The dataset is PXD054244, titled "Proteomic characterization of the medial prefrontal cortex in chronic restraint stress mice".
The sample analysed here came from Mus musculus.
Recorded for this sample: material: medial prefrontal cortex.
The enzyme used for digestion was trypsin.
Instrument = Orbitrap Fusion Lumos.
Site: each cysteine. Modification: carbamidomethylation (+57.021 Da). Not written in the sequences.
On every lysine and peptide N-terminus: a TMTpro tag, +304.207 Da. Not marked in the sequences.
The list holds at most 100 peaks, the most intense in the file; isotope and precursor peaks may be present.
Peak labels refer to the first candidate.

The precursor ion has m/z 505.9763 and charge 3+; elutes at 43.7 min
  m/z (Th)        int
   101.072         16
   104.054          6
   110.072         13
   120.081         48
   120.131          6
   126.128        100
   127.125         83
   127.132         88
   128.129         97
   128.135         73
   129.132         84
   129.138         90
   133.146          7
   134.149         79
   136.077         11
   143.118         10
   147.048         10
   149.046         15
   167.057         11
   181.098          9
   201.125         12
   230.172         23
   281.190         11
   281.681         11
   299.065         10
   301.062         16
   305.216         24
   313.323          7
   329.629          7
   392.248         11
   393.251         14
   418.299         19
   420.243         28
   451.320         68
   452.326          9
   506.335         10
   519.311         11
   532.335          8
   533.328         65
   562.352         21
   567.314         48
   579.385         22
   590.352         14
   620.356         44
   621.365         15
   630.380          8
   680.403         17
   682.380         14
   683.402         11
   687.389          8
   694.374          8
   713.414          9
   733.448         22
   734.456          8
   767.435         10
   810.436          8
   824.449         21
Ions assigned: 451.320 -> y1 +K, 579.385 -> y2 +Q, 420.243 -> b1 +D, 567.314 -> b2 +F, 680.403 -> b3 +L, 767.435 -> b4 +S, 824.449 -> b5 +G, 562.352 -> y2-NH3, 281.681 -> y2-NH3 2+, 392.248 -> a1, 101.072 -> Q immonium, 120.081 -> F immonium, 305.216 -> cleaved tag, 126.128 -> reporter ion, 127.125 -> reporter ion, 127.132 -> reporter ion, 128.129 -> reporter ion, 128.135 -> reporter ion, 129.132 -> reporter ion, 129.138 -> reporter ion, 133.146 -> reporter ion, 134.149 -> reporter ion, 452.326 -> y1 M+1
First choice: DFLSGIQK (0.99)
Formula: C57[13C]14H116N12[15N]4O19 | Calculated monoisotopic mass: 1514.8954 Da | Mass error: +7.7 ppm | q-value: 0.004 | Protein match: Phosphatidylinositol 3,4,5-trisphosphate 5-phosphatase 2 (Inppl1, Q6P549) | Position in protein: 273-280 | Organism: Mus musculus | Residues the ladder does not order: none